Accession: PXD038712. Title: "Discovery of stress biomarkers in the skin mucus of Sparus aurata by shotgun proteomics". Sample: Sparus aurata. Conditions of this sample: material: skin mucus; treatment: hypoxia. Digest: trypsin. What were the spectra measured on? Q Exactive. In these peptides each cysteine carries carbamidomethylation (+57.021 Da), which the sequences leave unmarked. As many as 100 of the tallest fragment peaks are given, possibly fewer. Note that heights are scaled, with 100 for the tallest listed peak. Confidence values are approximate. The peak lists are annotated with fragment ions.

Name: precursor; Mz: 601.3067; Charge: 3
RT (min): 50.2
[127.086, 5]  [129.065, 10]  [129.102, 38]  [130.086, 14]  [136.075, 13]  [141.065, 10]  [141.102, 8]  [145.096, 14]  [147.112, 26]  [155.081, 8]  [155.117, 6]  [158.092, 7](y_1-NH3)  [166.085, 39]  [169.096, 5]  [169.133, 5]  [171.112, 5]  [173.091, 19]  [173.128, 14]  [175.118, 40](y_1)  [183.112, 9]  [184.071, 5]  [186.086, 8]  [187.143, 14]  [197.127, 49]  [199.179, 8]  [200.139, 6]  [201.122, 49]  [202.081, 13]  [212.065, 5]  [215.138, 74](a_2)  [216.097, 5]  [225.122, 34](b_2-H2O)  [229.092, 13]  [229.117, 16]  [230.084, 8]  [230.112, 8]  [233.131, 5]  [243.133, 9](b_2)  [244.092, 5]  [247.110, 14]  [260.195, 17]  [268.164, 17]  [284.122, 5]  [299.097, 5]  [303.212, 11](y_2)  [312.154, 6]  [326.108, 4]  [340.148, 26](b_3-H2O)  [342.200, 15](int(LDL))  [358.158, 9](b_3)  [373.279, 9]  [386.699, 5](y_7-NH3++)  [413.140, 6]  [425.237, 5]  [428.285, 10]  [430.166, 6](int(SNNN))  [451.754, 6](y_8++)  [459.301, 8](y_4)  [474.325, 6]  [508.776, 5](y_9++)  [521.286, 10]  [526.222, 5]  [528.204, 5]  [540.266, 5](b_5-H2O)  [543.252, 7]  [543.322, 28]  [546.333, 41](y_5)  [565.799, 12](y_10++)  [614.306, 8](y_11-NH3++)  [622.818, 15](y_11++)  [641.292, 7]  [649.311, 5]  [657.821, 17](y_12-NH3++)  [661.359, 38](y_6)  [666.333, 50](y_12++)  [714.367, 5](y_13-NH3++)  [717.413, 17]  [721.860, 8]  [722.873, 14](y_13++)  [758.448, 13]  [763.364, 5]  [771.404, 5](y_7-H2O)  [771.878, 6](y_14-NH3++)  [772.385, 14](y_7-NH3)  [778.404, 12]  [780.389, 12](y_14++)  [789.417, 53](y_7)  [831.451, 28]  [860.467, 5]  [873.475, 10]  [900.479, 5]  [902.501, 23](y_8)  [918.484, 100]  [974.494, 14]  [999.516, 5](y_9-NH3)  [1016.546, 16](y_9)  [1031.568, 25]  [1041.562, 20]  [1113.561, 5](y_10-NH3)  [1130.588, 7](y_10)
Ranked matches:
- ELDLSNNNLQDSGVKR | 0.99
Elemental formula: C73H124N24O29
Mass error: +0.9 ppm
Cleavages seen: 13 of 15
Order taken from the database: E1-L2, G13-V14